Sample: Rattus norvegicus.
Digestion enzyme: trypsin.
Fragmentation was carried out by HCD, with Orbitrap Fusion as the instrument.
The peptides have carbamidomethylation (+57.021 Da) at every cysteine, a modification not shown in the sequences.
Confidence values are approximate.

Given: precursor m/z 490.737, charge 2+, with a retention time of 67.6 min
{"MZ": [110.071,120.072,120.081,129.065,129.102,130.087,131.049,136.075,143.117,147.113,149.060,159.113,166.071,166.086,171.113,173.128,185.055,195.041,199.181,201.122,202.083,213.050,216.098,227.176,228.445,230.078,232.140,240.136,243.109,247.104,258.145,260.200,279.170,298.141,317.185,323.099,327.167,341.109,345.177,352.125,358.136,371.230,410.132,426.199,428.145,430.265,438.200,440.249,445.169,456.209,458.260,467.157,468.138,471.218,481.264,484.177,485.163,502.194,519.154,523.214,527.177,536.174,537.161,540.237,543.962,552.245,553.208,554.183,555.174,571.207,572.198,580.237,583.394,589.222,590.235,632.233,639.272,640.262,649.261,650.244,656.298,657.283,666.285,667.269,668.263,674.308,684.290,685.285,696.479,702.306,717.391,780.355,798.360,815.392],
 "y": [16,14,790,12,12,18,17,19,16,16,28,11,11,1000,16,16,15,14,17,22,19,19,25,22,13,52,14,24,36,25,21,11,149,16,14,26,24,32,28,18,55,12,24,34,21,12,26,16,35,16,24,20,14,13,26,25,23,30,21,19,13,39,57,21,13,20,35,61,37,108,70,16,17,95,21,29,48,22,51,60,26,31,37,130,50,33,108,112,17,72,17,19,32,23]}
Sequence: DNQSGSLLF
Confidence in the match: almost certain, 99%
Runners-up: none found
PTMs: none | Formula: C42H65N11O16 | Calculated mass: 979.4611 Da | Explained intensity: 67% | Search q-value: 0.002 | Taxon: Rattus norvegicus | Termini: one end was not made by the enzyme
Explained peaks: y1 at 166.086, F immonium at 120.081, y2 at 279.170, b7-NH3 at 685.285, b7-H2O at 684.290, b6-H2O at 571.207, b6 at 589.222, b7 at 702.306, b6-NH3 at 572.198, b3 at 358.136, b2 at 230.078, int(NQ) at 243.109, b4 at 445.169, a7 at 674.308, b8-NH3 at 798.360, b3-NH3 at 341.109, b5 at 502.194, int(SGSL) at 345.177, b5-H2O at 484.177, int(QS) at 216.098, int(GSL-H2O) at 240.136, b5-NH3 at 485.163, b8 at 815.392, int(LL) at 227.176, int(SL) at 201.122, int(GSL) at 258.145, b4-NH3 at 428.145, b2-NH3 at 213.050, a2 at 202.083, int(LL-CO) at 199.181, int(SL-CO) at 173.128, int(GSLL) at 371.230